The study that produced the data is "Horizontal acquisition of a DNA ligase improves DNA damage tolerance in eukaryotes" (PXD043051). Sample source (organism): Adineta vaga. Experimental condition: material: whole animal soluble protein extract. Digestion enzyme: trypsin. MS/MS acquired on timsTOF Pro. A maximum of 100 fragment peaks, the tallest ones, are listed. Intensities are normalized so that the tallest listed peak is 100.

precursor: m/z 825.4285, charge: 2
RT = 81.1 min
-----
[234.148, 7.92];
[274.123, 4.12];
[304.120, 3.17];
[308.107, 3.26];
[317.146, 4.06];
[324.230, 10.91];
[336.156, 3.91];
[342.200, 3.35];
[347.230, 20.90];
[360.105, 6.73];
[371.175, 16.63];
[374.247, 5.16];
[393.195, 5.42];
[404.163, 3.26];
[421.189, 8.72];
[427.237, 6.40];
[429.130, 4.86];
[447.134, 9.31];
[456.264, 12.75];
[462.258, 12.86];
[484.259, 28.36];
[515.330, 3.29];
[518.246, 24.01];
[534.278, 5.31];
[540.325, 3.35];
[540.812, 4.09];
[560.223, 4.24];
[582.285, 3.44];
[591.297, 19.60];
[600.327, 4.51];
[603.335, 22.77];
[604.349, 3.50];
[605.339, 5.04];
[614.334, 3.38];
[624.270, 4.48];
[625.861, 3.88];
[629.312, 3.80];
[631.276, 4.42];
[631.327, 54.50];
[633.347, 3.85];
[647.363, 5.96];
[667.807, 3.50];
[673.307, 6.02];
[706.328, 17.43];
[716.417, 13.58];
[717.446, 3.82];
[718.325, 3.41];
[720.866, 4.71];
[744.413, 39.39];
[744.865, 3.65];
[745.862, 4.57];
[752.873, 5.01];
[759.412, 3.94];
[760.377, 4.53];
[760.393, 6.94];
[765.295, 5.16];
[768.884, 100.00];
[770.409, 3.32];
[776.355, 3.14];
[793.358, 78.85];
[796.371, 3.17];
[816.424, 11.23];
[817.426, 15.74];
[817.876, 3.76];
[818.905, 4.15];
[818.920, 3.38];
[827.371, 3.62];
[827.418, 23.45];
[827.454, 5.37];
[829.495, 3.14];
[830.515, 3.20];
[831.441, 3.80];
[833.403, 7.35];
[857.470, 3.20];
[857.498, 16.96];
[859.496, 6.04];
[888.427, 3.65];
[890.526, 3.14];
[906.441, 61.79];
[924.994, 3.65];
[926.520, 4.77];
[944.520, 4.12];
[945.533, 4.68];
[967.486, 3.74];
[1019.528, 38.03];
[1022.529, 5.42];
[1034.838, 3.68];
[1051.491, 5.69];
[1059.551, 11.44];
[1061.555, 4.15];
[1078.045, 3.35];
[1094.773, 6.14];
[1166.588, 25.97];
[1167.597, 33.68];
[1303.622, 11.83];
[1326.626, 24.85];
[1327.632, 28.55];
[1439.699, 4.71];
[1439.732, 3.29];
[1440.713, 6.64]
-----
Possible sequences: {"LPIC[+71.0371]FVLSDEDISK": 0.30}
Peaks accounted for: 234.148 [y2], 324.230 [b3], 347.230 [y3], 360.105 [int. DED], 421.189 [int. C[+71.0371]FV], 447.134 [int. SDED], 462.258 [y4], 534.278 [int. IC[+71.0371]FV], 591.297 [y5], 631.327 [int. PIC[+71.0371]FV], 706.328 [y6], 716.417 [a6], 744.413 [b6], 760.377 [y13-NH3(2+)], 768.884 [y13(2+)], 793.358 [y7], 816.424 [parent-H2O(2+)], 857.498 [b7], 888.427 [y8-H2O], 906.441 [y8], 926.520 [b8-H2O], 944.520 [b8], 1059.551 [b9], 1303.622 [b11], 1326.626 [y11], 1327.632 [y11 M+1], 1439.699 [y12], 1440.713 [y12 M+1]